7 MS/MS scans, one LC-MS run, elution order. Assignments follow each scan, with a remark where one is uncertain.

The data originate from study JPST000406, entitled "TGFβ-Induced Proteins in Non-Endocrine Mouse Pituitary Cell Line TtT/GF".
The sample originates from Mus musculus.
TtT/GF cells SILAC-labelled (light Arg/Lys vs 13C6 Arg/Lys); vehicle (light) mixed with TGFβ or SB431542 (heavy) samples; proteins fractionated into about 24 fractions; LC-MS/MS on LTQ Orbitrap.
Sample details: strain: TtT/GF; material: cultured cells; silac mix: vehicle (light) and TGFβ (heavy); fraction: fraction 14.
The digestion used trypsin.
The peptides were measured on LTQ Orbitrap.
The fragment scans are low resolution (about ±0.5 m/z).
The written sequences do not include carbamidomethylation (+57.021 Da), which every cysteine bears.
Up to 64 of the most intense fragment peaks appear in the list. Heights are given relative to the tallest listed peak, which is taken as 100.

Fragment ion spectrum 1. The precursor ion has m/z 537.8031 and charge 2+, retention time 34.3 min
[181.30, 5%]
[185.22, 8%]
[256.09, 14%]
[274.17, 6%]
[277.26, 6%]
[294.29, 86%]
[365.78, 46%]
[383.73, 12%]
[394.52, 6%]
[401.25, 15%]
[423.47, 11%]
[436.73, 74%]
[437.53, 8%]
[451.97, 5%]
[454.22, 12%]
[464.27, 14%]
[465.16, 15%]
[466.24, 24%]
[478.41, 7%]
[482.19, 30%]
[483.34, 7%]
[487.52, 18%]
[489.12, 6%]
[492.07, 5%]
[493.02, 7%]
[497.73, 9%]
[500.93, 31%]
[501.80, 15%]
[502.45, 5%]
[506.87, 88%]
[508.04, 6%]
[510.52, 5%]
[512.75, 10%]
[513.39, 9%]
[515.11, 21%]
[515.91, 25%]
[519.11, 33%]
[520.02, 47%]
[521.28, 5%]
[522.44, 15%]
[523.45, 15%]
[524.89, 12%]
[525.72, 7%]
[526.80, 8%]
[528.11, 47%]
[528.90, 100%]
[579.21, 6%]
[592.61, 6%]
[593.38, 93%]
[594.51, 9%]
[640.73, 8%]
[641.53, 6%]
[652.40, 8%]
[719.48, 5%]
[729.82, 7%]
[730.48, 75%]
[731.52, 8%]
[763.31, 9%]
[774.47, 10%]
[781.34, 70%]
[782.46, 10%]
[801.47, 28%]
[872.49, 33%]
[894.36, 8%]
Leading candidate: TTAAHGLELR[Label:13C(6)]
Match probability: 99%
Competing matches: nothing close
Modifications: a heavy SILAC label on R10 | Monoisotopic mass: 1073.5925 Da | Precursor error: -0.8 ppm | Matched intensity: 58% | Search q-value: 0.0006 | Neutral mass: 1073.592 Da
Fragment ions: [(256.09, "b3-H2O"), (274.17, "b3"), (277.26, "y2-NH3"), (294.29, "y2"), (365.78, "y6++"), (401.25, "y7++"), (436.73, "y8++"), (454.22, "a5"), (464.27, "b5-H2O"), (482.19, "b5"), (483.34, "b5 isotope"), (487.52, "y9++"), (521.28, "b6-H2O"), (528.90, "precursor-H2O++"), (593.38, "y5"), (594.51, "y5 isotope"), (652.40, "b7"), (730.48, "y6"), (731.52, "y6 isotope"), (763.31, "b8-H2O"), (781.34, "b8"), (782.46, "b8 isotope"), (801.47, "y7"), (872.49, "y8"), (894.36, "b9")]

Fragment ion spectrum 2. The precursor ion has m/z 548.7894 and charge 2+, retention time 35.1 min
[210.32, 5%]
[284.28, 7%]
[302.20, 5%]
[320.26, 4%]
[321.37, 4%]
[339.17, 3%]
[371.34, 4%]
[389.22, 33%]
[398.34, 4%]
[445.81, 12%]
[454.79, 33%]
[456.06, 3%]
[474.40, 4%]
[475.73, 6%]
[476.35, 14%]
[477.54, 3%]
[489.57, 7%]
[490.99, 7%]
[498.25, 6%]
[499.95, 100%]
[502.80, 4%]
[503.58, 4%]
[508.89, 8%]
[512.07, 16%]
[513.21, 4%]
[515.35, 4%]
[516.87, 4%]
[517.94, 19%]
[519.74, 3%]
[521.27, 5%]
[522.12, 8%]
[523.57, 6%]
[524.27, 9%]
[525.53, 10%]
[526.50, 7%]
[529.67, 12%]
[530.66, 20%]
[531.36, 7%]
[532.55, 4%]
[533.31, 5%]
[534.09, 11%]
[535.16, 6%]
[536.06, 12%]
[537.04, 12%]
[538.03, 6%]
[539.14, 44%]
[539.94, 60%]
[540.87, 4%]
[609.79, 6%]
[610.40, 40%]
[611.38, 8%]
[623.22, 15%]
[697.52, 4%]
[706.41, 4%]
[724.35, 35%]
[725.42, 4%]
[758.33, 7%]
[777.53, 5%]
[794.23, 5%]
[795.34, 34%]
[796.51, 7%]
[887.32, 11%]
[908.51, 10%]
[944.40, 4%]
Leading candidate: TSLATFHEGK[Label:13C(6)]
Match probability: 99%
Competing matches: nothing close
Modifications: a heavy SILAC label on K10 | Monoisotopic mass: 1095.5656 Da | Precursor error: -1.2 ppm | Matched intensity: 34% | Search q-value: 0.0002 | Neutral mass: 1095.564 Da
Fragment ions: [(302.20, "b3"), (339.17, "y3"), (445.81, "y8-H2O++"), (454.79, "y8++"), (474.40, "b5"), (476.35, "y4"), (477.54, "y4 isotope"), (539.94, "precursor-H2O++"), (623.22, "y5"), (706.41, "y6-H2O"), (724.35, "y6"), (725.42, "y6 isotope"), (758.33, "b7"), (795.34, "y7"), (796.51, "y7 isotope"), (887.32, "b8"), (908.51, "y8"), (944.40, "b9")]

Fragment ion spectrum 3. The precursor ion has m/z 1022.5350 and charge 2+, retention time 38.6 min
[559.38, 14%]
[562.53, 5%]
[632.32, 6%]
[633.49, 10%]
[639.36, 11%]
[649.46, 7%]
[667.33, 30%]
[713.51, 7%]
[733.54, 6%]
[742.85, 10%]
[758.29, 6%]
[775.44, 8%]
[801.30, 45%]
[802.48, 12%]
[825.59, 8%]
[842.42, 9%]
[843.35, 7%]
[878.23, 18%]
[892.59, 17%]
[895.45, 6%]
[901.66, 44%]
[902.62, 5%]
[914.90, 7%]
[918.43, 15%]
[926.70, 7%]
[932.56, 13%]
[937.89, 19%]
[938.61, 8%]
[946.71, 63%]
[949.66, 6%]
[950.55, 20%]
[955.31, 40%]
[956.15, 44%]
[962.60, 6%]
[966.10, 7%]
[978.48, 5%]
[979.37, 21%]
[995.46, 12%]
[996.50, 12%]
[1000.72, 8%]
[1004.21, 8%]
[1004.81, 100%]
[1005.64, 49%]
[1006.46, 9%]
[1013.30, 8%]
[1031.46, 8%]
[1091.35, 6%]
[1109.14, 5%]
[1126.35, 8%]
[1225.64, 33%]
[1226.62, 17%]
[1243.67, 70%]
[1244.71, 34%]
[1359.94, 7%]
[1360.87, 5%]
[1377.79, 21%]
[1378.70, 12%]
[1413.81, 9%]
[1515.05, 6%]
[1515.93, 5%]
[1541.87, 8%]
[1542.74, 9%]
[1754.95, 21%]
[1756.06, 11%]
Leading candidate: IETWHK[Label:13C(6)]PDLGTQENVHK[Label:13C(6)]
Match probability: 99%
Competing matches: nothing close
Modifications: a heavy SILAC label on K6 and a heavy SILAC label on K17 | Monoisotopic mass: 2043.0576 Da | Precursor error: -1.1 ppm | Matched intensity: 46% | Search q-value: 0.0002 | Neutral mass: 2043.055 Da
Fragment ions: [(632.32, "y5"), (639.36, "a5"), (649.46, "b5-H2O"), (667.33, "b5"), (801.30, "b6"), (802.48, "b6 isotope"), (878.23, "b15++"), (892.59, "y15-H2O++"), (901.66, "y15++"), (918.43, "y8"), (946.71, "b16++"), (966.10, "y16++"), (995.46, "b8-H2O"), (996.50, "b8-NH3"), (1031.46, "y9"), (1243.67, "y11"), (1244.71, "y11 isotope"), (1377.79, "y12"), (1378.70, "y12 isotope"), (1541.87, "b13"), (1542.74, "b13 isotope"), (1754.95, "b15"), (1756.06, "b15 isotope")]

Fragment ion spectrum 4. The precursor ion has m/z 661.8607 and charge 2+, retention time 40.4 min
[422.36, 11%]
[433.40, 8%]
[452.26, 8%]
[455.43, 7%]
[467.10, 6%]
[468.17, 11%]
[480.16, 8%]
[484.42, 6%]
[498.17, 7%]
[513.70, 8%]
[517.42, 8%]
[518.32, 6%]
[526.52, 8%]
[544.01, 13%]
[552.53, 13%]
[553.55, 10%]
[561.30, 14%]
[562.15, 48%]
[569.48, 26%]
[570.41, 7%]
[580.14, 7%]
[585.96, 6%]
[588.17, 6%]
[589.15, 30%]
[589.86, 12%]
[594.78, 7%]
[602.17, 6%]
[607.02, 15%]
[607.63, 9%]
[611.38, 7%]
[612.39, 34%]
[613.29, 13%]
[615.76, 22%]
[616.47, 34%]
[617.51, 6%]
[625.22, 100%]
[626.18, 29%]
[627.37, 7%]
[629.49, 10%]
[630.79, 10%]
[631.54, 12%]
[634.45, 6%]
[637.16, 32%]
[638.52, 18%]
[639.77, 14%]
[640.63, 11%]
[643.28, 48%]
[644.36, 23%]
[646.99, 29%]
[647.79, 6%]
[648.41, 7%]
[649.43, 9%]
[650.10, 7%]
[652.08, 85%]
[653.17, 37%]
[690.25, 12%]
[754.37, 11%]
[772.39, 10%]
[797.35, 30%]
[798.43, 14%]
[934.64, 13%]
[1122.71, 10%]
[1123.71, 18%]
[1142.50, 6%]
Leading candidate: TVSTHEVFLQR[Label:13C(6)]
Match probability: 99%
Competing matches: nothing close
Modifications: a heavy SILAC label on R11 | Monoisotopic mass: 1321.7086 Da | Precursor error: -1.3 ppm | Matched intensity: 19% | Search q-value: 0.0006 | Neutral mass: 1321.707 Da
Fragment ions: [(422.36, "y3"), (468.17, "y7++"), (526.52, "b5"), (562.15, "y9++"), (569.48, "y4"), (570.41, "y4 isotope"), (611.38, "y10++"), (754.37, "b7"), (797.35, "y6"), (798.43, "y6 isotope"), (934.64, "y7"), (1122.71, "y9"), (1142.50, "b10")]

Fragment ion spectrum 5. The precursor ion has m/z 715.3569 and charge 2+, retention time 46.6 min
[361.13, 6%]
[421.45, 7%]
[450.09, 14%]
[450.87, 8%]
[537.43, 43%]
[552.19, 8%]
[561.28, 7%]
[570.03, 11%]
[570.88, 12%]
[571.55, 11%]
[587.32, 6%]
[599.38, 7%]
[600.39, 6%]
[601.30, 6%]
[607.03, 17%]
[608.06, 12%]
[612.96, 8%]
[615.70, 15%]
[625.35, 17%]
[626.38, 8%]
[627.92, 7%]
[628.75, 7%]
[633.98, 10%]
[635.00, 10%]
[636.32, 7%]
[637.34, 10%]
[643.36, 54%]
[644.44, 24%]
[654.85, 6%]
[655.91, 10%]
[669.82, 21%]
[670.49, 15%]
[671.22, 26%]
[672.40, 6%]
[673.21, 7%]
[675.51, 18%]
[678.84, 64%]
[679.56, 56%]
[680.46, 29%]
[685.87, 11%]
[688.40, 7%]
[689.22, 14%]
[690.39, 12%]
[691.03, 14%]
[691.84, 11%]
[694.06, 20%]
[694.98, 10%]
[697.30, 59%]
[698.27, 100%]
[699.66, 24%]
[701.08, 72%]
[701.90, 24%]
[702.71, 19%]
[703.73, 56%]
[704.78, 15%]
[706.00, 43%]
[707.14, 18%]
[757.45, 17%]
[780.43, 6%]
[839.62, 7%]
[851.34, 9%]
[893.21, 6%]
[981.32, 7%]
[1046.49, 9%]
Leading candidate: LSCFAQSVSPAEK[Label:13C(6)]
Match probability: 50%
Competing matches: nothing close
Neutral mass: 1428.699 Da
Fragment ions: [(361.13, "b3"), (450.09, "y4"), (537.43, "y5"), (561.28, "b5-H2O"), (636.32, "y6"), (689.22, "b6-H2O"), (706.00, "precursor-H2O++"), (851.34, "y8")]

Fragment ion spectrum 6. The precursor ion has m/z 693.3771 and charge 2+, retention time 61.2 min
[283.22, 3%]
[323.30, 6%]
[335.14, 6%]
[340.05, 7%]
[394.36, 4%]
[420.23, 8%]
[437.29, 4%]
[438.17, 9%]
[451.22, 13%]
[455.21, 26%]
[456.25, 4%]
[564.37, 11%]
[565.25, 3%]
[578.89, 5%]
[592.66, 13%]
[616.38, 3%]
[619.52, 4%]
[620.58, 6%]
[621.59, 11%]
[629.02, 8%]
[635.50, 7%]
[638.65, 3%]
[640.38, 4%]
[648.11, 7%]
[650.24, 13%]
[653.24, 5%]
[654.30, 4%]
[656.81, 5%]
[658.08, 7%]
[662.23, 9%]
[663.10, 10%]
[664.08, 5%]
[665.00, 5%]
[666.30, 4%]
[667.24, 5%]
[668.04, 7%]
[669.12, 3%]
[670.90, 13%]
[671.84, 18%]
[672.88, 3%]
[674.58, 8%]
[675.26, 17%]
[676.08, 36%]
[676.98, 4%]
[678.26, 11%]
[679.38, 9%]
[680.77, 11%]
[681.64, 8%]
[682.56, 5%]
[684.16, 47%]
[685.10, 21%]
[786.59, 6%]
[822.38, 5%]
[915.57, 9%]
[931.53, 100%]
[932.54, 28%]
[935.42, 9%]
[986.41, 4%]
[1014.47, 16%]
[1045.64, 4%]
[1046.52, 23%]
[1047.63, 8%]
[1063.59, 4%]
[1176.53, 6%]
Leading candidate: GPGQDPQAALGALGK[Label:13C(6)]
Match probability: 99%
Competing matches: nothing close
Modifications: a heavy SILAC label on K15 | Monoisotopic mass: 1384.7406 Da | Precursor error: -0.7 ppm | Matched intensity: 49% | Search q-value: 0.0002 | Neutral mass: 1384.740 Da
Fragment ions: [(323.30, "y3"), (340.05, "b4"), (394.36, "y4"), (437.29, "b5-H2O"), (438.17, "b5-NH3"), (451.22, "y5"), (455.21, "b5"), (456.25, "b5 isotope"), (564.37, "y6"), (565.25, "y6 isotope"), (616.38, "y13++"), (635.50, "y7"), (662.23, "b7-H2O"), (665.00, "y14++"), (684.16, "precursor-H2O++"), (822.38, "b9"), (931.53, "y10"), (932.54, "y10 isotope"), (935.42, "b10"), (1046.52, "y11"), (1047.63, "y11 isotope"), (1063.59, "b12"), (1176.53, "b13")]

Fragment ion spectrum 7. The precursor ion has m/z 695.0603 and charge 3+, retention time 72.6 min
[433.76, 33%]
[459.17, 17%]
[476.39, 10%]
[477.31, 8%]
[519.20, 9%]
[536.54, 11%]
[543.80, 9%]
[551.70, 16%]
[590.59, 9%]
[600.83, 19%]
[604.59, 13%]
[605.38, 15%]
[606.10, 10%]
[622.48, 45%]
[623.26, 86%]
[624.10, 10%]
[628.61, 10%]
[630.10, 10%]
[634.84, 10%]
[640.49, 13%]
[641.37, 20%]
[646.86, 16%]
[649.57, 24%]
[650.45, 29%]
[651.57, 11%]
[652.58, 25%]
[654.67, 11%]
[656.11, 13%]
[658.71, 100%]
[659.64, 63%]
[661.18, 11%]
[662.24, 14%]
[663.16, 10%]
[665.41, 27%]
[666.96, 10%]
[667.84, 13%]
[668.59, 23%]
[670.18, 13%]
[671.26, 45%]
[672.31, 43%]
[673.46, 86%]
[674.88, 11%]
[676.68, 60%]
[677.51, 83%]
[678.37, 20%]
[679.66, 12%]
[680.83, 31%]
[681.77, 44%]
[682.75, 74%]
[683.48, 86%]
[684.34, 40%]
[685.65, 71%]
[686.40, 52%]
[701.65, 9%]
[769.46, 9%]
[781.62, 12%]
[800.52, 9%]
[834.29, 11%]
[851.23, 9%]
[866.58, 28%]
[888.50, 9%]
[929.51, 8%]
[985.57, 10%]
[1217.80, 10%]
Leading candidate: unknown
Neutral mass: 2082.159 Da